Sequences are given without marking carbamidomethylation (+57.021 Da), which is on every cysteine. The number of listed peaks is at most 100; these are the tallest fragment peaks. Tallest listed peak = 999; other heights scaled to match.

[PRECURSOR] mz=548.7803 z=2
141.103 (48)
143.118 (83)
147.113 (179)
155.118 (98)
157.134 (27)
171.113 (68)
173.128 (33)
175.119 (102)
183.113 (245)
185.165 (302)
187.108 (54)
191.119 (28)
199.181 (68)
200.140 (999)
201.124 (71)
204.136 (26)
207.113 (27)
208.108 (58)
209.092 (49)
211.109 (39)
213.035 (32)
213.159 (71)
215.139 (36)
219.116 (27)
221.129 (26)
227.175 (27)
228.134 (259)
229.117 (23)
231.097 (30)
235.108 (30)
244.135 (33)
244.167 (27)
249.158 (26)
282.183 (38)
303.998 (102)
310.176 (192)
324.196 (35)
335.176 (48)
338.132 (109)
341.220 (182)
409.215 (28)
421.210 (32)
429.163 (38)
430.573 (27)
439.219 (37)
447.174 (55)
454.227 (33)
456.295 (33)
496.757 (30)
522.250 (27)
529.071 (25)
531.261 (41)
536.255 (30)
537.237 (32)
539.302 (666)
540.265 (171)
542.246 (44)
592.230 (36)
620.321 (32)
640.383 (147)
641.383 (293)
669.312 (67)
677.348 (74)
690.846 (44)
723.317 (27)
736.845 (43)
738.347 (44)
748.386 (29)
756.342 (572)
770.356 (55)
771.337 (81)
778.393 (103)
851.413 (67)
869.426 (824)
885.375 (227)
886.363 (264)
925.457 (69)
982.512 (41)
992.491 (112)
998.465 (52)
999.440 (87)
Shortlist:
1) NLLSETEYK | 99%
Formula: C48H77N11O18 | Precursor mass error: +1.1 ppm | Cleavages seen: 8 of 8 | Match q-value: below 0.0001 | Protein's organism: Bos taurus | Neutral mass: 1095.546 Da
Peak assignments:
  147.113 y(1)
  310.176 y(2)
  439.219 y(3)
  540.265 y(4)
  669.312 y(5)
  756.342 y(6)
  869.426 y(7)
  982.512 y(8)
  228.134 b(2)
  341.220 b(3)
  421.210 y(3)-H2O
  522.250 y(4)-H2O
  851.413 y(7)-H2O
  211.109 b(2)-NH3
  324.196 b(3)-NH3
  770.356 b(7)-NH3
  200.140 a(2)
  173.128 LS-CO internal
  183.113 LS-H2O internal
  199.181 LL-CO internal
  201.124 LS internal
  227.175 LL internal
  231.097 ET internal
  447.174 SETE internal

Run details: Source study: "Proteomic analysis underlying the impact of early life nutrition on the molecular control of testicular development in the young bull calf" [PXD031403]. The sample was obtained from Bos taurus. Recorded for this sample: material: testes parenchyma. The digest was prepared with trypsin. MS2 spectra: HCD, acquired on Q Exactive.